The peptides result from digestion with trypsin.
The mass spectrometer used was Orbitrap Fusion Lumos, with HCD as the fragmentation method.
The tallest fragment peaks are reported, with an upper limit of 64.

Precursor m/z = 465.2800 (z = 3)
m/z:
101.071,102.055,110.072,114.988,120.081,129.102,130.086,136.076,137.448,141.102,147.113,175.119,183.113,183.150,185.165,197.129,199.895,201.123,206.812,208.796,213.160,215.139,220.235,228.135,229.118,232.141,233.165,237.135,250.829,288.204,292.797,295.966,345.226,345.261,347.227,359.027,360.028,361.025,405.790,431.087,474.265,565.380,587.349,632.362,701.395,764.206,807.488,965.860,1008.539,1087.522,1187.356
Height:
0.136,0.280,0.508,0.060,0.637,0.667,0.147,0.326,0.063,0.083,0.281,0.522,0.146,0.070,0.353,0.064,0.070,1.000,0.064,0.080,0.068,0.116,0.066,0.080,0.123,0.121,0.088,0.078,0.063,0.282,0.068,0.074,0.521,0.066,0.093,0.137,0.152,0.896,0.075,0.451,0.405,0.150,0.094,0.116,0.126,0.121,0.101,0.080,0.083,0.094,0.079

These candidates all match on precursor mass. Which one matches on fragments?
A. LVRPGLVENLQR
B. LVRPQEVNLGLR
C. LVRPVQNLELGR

Answer: C

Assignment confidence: near certain
Fragment matches:
101.071 → immonium Q
102.055 → immonium E
175.119 → y1
185.165 → a2
213.160 → b2
232.141 → y2
345.226 → y3
347.227 → b6^2
474.265 → y4
565.380 → b5
587.349 → y5
632.362 → y11-NH3^2
701.395 → y6
807.488 → b7
1008.539 → y9-NH3